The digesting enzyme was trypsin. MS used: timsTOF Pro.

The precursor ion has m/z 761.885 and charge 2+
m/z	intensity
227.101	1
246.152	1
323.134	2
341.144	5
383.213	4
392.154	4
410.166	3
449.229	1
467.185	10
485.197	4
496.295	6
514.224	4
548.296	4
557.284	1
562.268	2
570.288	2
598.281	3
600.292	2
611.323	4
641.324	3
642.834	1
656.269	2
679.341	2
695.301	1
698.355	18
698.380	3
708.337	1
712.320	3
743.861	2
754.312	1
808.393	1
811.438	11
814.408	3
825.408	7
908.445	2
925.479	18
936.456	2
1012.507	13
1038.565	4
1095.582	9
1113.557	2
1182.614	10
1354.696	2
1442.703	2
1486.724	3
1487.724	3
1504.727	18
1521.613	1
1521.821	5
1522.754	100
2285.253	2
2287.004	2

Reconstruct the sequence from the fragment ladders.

Given a precursor m/z of 761.885 and a charge of 2+, the neutral mass equals 1521.755 Da.

Stepping through the y ions from the C-terminus, beginning from water plus a proton (19.018):
y2 246.152: +227.134 = tentatively A + R, or L/I + N, or Q + V, order unknown
y3 383.213: +137.061 = H
y4 496.295: +113.082 = L/I
y5 611.323: +115.028 = D
y6 698.355: +87.032 = S
y7 811.438: +113.083 = L/I
y8 925.479: +114.041 = N
y9 1038.565: +113.086 = L/I
y10 1095.582: +57.017 = G
y11 1182.614: +87.032 = S
y13 1354.696: +172.082 = tentatively A + T, order unknown
Last y ion to whole peptide (MH+): 168.07 = a gap of unknown composition

b ions in order from the N-terminus, measured from a proton (1.007):
b 341.144: +340.137 = a gap of unknown composition
b 485.197: +144.053 = tentatively G + S, order unknown
b 598.281: +113.084 = L/I
b 712.320: +114.039 = N
b 825.408: +113.088 = L/I

Together the steps give <168.07><172.082>SGLNLSDLH<227.134>, with each open stretch written as its mass. Any L could be I.

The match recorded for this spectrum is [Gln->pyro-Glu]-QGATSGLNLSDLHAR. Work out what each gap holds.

168.07 = [Gln->pyro-Glu]-QG (calculated 168.053)
172.082 = AT (calculated 172.085)
227.134 = AR (calculated 227.138)
The whole peptide comes to 1521.754 Da, against 1521.755 measured.

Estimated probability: 0.99
Interpreted peaks: 246.152 is y2, 383.213 is y3, 496.295 is y4, 611.323 is y5, 698.355 is y6, 811.438 is y7, 925.479 is y8, 1038.565 is y9, 1095.582 is y10, 548.296 is y10++, 1182.614 is y11, 1354.696 is y13, 341.144 is b4, 485.197 is b6, 598.281 is b7, 712.320 is b8, 825.408 is b9, 908.445 is y8-NH3, 323.134 is b4-H2O, 410.166 is b5-H2O, 467.185 is b6-H2O, 695.301 is b8-NH3, 570.288 is a7, 1522.754 is parent